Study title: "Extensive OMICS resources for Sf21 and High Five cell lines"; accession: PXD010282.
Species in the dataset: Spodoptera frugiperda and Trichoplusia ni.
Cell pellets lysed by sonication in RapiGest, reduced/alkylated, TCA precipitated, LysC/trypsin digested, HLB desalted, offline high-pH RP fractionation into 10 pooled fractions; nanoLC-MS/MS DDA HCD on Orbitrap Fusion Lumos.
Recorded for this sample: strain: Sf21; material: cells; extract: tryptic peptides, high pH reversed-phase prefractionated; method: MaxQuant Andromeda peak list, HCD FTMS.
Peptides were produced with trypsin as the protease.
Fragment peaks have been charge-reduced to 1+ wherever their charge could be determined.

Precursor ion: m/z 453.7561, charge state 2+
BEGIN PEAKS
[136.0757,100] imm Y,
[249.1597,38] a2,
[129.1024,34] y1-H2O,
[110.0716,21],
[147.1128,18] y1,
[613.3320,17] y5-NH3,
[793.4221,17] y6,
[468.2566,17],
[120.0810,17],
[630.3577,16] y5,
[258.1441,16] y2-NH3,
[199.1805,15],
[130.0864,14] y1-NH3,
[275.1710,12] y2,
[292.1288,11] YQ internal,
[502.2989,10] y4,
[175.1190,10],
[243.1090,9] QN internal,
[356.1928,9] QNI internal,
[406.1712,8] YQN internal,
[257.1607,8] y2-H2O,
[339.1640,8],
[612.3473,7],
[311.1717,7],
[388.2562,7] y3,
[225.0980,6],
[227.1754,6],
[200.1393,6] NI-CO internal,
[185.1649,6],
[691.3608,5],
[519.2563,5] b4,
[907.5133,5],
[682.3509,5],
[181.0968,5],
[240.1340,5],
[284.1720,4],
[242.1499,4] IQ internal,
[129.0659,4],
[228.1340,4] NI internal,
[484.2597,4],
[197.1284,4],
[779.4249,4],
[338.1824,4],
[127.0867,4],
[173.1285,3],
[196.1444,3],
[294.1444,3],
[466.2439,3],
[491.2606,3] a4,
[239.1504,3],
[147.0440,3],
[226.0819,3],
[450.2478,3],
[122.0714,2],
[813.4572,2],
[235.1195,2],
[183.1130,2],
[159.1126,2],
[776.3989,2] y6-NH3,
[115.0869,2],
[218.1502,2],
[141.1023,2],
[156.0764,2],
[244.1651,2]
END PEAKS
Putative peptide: LYQNIQK
How sure: 0.50
Runners-up: LYQNLQK [0.50]
Neutral mass: 905.498 Da